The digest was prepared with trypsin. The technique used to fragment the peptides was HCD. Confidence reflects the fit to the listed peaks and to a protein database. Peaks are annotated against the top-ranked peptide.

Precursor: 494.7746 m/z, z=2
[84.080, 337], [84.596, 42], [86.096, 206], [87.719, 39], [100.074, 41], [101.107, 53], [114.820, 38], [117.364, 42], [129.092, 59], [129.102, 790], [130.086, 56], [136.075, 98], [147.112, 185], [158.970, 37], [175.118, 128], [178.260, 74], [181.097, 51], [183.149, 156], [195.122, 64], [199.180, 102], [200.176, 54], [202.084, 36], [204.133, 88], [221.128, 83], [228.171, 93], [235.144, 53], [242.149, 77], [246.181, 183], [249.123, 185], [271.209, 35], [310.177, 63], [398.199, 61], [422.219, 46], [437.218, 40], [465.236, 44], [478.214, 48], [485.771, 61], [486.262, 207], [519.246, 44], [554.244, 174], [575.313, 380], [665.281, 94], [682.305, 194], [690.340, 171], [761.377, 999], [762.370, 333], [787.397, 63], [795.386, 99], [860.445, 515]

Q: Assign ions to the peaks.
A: y1+ at 175.12 | y5+ at 575.31 | y6+ at 690.34 | y7+ at 761.38 | y8+ at 860.45 | b2+ at 228.17 | a1+ at 101.11 | a2+ at 200.18 | a3+ at 271.21 | p-H2O++ at 485.77 | p-NH3++ at 486.26 | imm K-NH3 at 84.08 | imm L/I at 86.10

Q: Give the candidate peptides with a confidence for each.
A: KVADGTLER [0.99]

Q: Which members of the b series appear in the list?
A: b2.

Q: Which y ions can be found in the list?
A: y1, y5, y6, y7 and y8.

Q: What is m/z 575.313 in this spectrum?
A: m/z 575.313 is assigned as y5+, that is, the last 5 residues (GTLER), charge 1+.

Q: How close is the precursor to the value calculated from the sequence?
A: -0.3 ppm, based on a calculated m/z of 494.7747.